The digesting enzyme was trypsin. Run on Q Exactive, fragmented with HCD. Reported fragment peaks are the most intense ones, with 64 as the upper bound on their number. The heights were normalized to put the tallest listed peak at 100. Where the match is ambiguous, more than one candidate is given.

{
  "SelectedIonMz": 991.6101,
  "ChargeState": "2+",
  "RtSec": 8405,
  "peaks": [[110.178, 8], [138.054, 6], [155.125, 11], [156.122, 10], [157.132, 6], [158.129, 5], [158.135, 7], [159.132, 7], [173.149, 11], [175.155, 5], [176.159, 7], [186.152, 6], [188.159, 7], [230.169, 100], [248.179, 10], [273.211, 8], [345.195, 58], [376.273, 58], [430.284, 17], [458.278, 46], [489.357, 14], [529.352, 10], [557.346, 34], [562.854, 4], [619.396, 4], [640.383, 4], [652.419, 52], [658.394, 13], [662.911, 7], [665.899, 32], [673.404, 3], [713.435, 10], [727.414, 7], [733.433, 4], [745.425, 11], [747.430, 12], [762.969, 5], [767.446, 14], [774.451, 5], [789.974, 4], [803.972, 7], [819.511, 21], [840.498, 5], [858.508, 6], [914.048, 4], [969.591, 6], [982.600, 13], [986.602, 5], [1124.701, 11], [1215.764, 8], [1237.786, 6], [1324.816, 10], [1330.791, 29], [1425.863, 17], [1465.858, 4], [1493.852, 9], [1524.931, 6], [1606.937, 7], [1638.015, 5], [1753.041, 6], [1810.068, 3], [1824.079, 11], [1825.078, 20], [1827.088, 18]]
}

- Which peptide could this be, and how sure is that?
  [+229.1629]-DLVTSLK[+229.1629]DYIK[+229.1629] [0.99]

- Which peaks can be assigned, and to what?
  {"230.169": "tag ion", "345.195": "b1", "376.273": "y1", "430.284": "a2", "458.278": "b2", "489.357": "y2", "529.352": "a3", "557.346": "b3", "562.854": "y5(2+)", "619.396": "y6(2+)", "640.383": "b4-18", "652.419": "y3", "658.394": "b4", "662.911": "y7(2+)", "665.899": "b8(2+)", "673.404": "int. SLK[+229.1629]D", "713.435": "y8(2+)", "727.414": "b5-18", "745.425": "b5", "747.430": "b9(2+)", "762.969": "y9(2+)", "767.446": "y4", "803.972": "b10(2+)", "819.511": "y10(2+)", "840.498": "b6-18", "858.508": "b6", "982.600": "prec-18(2+)", "1124.701": "y5", "1215.764": "b7", "1237.786": "y6", "1324.816": "y7", "1330.791": "b8", "1425.863": "y8", "1465.858": "a9", "1493.852": "b9", "1524.931": "y9", "1606.937": "b10", "1638.015": "y10"}

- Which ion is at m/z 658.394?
  m/z 658.394 is b4: the first 4 residues (DLVT), charge 1+.

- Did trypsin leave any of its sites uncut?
  n = 1; after K7.

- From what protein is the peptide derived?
  Prolyl 4-hydroxylase subunit alpha-1 (P4ha1, Q60715), residues 37 to 47.

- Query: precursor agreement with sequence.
  The mass error is -0.6 ppm, as the calculated m/z is 991.6107.